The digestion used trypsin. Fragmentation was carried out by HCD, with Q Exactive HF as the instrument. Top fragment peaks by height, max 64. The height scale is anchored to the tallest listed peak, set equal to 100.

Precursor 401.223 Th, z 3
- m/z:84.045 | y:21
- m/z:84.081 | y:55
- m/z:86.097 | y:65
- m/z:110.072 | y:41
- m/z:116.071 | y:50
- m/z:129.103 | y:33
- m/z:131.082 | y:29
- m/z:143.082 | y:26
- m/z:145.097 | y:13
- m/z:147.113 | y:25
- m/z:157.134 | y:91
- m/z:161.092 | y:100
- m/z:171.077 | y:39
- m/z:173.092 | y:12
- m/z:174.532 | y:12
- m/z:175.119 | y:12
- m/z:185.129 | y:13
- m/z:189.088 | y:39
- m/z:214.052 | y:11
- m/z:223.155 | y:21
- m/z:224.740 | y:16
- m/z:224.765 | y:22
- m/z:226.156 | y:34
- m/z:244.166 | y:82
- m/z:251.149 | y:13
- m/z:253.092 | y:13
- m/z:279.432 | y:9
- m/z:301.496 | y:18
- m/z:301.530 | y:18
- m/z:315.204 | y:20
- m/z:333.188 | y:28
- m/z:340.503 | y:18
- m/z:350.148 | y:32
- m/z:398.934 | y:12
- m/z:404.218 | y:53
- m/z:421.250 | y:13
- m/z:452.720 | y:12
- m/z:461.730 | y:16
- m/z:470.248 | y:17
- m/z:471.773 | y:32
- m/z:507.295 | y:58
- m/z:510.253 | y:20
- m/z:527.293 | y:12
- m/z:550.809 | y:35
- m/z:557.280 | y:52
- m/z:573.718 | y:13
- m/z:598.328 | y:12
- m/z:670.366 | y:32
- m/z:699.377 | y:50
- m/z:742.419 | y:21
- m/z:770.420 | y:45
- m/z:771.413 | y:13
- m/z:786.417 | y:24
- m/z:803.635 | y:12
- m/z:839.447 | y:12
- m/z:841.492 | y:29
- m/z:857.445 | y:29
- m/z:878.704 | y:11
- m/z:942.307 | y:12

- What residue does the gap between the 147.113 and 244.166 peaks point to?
  A difference of 97.053 is observed; it matches proline (P), residue mass 97.053.

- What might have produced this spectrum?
  - TSATAIRGEAPK: 99%

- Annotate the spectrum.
  147.113	y1 +K
244.166	y2 +P
315.204	y3 +A
841.492	y8
421.250	y8(2+)
471.773	y9(2+) +T
507.295	y10(2+) +A
550.809	y11(2+) +S
189.088	b2 +TS
129.103	y1-18
226.156	y2-18
171.077	b2-18
161.092	a2
84.045	immonium E-18
84.081	immonium K-17
86.097	immonium L/I
Likely interfering peptide: AIPDHISHGTR, 3+, precursor 401.88. Ions: y1 175.119, b2 185.129, y3 333.188, y4 470.248, y5 557.280, y6 670.366